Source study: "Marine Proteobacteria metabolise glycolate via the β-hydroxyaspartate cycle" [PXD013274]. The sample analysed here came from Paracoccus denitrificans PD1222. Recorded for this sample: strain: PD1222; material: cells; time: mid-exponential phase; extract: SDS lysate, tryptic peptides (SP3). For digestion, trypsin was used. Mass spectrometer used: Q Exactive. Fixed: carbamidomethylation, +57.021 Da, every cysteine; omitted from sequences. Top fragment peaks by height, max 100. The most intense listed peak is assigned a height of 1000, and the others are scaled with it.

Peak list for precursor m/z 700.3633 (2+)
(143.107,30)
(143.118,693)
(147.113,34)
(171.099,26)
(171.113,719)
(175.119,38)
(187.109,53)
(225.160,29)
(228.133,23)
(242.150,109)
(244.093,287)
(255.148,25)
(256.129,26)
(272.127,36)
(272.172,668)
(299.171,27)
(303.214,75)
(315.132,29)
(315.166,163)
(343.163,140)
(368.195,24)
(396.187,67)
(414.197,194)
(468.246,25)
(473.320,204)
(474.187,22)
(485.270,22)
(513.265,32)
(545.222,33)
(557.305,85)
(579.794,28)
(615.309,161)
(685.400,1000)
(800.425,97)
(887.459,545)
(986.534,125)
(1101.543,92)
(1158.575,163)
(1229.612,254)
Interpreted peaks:
ion	m/z
a2+	143.118
y1+	147.113
b2+	171.113
internal-VS	187.109
internal-VAG	228.133
b3+	242.150
internal-AGD	244.093
b4+	299.171
y2+	303.214
internal-VAGD	343.163
b5-H2O+	396.187
b5+	414.197
y4+	473.320
a6+	485.270
b6+	513.265
y11++	579.794
y12++	615.309
y6+	685.400
y7+	800.425
y8+	887.459
y9+	986.534
y10+	1101.543
y11+	1158.575
y12+	1229.612
First choice: AVAGDVSDPDAVRK
Match confidence: 99%
Not ruled out: none found
PTMs: none | Molecular formula: C58H98N18O22 | Precursor error: +1.2 ppm | Cleavages seen: 10 of 13 | From protein: Short-chain dehydrogenase/reductase SDR (Pden_2377, A1B4M3) | Residues: 60-73 | Taxon: Paracoccus denitrificans | Order not fixed by the main ion series: A1-V2, P9-D10, A11-V12